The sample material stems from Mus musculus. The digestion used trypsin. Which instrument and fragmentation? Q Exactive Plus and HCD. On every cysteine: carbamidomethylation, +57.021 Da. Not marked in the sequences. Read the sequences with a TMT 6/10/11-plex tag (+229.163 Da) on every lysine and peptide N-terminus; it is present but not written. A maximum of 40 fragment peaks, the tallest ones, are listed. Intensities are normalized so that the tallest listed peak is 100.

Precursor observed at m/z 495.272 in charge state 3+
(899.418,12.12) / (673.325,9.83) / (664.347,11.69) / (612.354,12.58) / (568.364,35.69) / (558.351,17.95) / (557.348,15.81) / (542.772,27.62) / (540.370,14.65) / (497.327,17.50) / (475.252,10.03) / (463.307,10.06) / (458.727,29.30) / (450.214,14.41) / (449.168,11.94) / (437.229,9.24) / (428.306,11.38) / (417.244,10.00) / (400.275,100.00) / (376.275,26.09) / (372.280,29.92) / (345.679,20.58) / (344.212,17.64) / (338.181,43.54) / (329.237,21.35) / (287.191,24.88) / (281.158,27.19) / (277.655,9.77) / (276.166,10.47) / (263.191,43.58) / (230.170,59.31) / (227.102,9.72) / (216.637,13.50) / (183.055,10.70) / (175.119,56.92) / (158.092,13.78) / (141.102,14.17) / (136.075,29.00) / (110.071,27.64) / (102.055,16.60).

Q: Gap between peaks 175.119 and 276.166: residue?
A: A residue mass of 101.048, that of threonine (T), matches the observed gap of 101.047.

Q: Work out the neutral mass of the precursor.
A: It comes to 1482.794 Da, via (m/z − 1.00728) × 3.

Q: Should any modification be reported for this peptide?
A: Nope.

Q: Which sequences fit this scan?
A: {"GIPAPEEERTR": "firm, 99%"}

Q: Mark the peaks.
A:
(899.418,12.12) y7-NH3 / (673.325,9.83) y5-NH3 / (664.347,11.69) n/a / (612.354,12.58) n/a / (568.364,35.69) b4 / (558.351,17.95) n/a / (557.348,15.81) n/a / (542.772,27.62) y9^2 / (540.370,14.65) a4 / (497.327,17.50) b3 / (475.252,10.03) n/a / (463.307,10.06) n/a / (458.727,29.30) y7^2 / (450.214,14.41) y7-NH3^2 / (449.168,11.94) n/a / (437.229,9.24) n/a / (428.306,11.38) n/a / (417.244,10.00) n/a / (400.275,100.00) b2 / (376.275,26.09) n/a / (372.280,29.92) a2 / (345.679,20.58) y5^2 / (344.212,17.64) n/a / (338.181,43.54) n/a / (329.237,21.35) n/a / (287.191,24.88) b1 / (281.158,27.19) y4^2 / (277.655,9.77) n/a / (276.166,10.47) y2 / (263.191,43.58) n/a / (230.170,59.31) cleaved tag / (227.102,9.72) PE internal / (216.637,13.50) y3^2 / (183.055,10.70) n/a / (175.119,56.92) y1 / (158.092,13.78) y1-NH3 / (141.102,14.17) n/a / (136.075,29.00) n/a / (110.071,27.64) n/a / (102.055,16.60) immonium E.

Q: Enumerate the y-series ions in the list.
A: y1, y2, y3, y4, y5, y7 and y9.

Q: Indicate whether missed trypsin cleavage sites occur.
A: n = 1; after R9.

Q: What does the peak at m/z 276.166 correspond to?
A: The ion y2 accounts for m/z 276.166: the last 2 residues (TR), charge 1+.

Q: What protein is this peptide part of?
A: Activator of 90 kDa heat shock protein ATPase homolog 1 (Ahsa1, Q8BK64), residues 306 to 316.